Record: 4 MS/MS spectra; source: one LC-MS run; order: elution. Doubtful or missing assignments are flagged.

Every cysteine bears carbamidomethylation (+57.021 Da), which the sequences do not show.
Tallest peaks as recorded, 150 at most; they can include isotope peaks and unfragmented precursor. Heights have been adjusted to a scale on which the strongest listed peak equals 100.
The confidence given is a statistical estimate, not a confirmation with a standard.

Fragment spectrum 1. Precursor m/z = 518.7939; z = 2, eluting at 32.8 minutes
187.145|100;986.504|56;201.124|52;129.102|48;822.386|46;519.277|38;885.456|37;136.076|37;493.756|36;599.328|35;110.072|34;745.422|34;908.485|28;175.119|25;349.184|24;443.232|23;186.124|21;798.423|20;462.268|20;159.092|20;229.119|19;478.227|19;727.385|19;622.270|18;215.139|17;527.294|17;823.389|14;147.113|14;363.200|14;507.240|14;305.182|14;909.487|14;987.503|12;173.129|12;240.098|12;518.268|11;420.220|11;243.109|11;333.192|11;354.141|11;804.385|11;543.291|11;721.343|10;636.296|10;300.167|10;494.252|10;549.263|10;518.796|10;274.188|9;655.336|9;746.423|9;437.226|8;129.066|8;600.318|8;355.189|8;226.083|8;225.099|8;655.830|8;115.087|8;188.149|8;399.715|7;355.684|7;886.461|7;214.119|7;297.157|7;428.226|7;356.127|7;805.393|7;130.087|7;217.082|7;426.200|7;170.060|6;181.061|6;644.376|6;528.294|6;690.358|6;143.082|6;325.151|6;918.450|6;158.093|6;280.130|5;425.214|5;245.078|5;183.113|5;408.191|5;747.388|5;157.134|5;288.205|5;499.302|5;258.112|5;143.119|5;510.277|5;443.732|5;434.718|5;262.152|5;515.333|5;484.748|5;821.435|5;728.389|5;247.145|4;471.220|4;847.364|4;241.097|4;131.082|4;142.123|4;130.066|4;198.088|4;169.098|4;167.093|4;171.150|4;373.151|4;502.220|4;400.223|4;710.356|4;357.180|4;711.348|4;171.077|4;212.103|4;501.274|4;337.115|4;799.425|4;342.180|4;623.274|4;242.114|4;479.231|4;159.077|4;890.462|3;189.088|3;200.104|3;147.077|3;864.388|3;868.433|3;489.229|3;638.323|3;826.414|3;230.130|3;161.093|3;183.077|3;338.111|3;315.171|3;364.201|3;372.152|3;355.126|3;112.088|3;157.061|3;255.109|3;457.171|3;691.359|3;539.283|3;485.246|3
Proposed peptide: KYTEQIVR [90%]
PTMs: none | Elemental formula: C46H77N13O14 | Order taken from the database: Q5-I6
Assignments:
* 112.088 = immonium R-NH3
* 136.076 = immonium Y
* 158.093 = y1-NH3
* 175.119 = y1
* 274.188 = y2
* 510.277 = p-NH3++
* 515.333 = y4
* 518.796 = p++
* 644.376 = y5
* 745.422 = y6
* 746.423 = y6 13C
* 908.485 = y7
* 909.487 = y7 13C

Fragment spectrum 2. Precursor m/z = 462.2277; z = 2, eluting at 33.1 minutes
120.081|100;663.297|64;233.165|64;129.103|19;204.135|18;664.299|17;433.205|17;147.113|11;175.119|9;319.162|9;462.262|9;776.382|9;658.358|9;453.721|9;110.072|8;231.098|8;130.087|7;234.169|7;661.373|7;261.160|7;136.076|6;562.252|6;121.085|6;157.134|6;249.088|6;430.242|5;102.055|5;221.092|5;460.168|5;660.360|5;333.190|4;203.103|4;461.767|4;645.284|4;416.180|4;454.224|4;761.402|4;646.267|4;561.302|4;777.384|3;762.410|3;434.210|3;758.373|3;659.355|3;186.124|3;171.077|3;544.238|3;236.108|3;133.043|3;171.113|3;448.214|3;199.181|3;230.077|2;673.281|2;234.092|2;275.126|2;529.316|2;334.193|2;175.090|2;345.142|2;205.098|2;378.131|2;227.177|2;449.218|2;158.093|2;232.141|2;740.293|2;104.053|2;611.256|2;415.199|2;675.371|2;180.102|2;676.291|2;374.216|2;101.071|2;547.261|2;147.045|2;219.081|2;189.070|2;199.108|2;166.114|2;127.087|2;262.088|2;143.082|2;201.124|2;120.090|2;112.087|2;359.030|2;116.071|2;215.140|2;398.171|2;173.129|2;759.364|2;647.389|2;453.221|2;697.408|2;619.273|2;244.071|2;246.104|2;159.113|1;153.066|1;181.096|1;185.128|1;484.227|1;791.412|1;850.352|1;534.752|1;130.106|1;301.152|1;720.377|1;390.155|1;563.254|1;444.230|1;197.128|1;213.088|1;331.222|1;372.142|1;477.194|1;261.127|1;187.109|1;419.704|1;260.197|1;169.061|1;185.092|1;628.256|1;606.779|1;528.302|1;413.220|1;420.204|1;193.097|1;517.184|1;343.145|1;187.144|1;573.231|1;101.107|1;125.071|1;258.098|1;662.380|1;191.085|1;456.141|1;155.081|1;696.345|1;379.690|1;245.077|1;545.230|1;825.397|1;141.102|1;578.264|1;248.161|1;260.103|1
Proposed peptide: unassigned

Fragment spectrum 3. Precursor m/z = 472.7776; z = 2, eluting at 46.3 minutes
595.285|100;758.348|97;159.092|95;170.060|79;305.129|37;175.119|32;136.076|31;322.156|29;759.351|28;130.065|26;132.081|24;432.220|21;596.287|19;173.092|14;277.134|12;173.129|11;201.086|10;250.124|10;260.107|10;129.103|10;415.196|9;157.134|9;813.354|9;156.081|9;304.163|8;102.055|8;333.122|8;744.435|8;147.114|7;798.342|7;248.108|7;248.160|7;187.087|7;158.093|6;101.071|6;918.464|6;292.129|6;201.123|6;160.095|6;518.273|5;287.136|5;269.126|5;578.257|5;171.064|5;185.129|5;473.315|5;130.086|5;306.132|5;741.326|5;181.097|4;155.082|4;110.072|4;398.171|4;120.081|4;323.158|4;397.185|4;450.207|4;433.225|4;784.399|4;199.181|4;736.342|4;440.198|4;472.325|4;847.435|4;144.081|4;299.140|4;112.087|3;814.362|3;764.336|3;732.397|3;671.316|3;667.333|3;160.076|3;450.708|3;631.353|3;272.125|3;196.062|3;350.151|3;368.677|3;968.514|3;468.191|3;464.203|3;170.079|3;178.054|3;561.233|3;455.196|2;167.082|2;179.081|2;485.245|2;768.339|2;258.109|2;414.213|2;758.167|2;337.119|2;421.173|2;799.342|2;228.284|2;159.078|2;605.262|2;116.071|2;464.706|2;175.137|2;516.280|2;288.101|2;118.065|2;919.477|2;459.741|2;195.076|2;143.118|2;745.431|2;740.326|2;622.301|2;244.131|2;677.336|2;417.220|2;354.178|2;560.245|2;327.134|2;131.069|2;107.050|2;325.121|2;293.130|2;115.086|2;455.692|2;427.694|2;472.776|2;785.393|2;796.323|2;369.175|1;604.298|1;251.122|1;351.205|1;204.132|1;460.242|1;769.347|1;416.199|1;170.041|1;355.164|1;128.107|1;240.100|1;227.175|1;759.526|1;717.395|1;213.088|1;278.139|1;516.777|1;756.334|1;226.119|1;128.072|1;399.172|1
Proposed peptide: TVLITGANR [40%]
Assignments:
* 112.087 = immonium R-NH3
* 158.093 = y1-NH3
* 173.129 = a2
* 175.119 = y1
* 201.123 = b2
* 251.122 = y5-NH3++
* 417.220 = y4
* 472.776 = p++
* 518.273 = y5
* 631.353 = y6
* 744.435 = y7

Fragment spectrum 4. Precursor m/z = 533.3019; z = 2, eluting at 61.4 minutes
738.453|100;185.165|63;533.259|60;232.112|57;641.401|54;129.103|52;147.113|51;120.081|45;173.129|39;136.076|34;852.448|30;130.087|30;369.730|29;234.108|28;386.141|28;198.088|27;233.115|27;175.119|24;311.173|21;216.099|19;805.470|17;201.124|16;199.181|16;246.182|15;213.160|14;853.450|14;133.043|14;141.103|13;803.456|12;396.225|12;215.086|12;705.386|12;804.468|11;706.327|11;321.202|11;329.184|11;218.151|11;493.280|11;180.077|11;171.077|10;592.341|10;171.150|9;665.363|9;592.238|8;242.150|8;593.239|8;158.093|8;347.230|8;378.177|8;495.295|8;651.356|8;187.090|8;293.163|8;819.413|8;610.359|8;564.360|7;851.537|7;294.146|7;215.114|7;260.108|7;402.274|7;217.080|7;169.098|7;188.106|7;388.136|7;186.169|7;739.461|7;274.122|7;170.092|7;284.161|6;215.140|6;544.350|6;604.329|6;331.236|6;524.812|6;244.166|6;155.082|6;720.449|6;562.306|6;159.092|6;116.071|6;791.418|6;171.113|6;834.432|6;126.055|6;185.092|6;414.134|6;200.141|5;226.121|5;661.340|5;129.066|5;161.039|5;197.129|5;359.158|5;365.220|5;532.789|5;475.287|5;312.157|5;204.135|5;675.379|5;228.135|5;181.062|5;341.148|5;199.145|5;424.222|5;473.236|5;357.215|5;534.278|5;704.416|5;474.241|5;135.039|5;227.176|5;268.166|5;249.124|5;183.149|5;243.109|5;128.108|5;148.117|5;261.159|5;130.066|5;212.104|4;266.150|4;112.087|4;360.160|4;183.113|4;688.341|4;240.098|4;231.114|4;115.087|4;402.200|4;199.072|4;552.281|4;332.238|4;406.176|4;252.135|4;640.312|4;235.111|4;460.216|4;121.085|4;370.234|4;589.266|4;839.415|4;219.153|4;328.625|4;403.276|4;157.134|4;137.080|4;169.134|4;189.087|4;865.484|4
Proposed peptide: VIFTEQTVK as its M+1 isotope [90%]
PTMs: none | Elemental formula: C49H81N11O15 | Order taken from the database: V1-I2
Assignments:
* 120.081 = immonium F
* 121.085 = immonium F 13C
* 129.103 = y1-H2O
* 130.087 = y1-NH3
* 147.113 = y1
* 148.117 = y1 13C
* 185.165 = a2
* 186.169 = a2 13C
* 213.160 = b2
* 246.182 = y2
* 341.148 = int(TEQ-H2O)
* 347.230 = y3
* 359.158 = int(TEQ)
* 475.287 = y4
* 604.329 = y5
* 705.386 = y6
* 834.432 = y7-H2O
* 852.448 = y7
* 853.450 = y7 13C
Likely co-fragmented peptide: QSLPPGLQVK/2 at m/z 533.82, with b2 216.099, b3 329.184, y5 544.350, y6 641.401, y7 738.453, y8 851.537

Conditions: organism=Bombyx mori. Sample details: material: whole animal; time: pupa, day 3 post-pupation; stage: pupa. The peptides result from digestion with trypsin. Measured on Orbitrap Exploris 480 (HCD).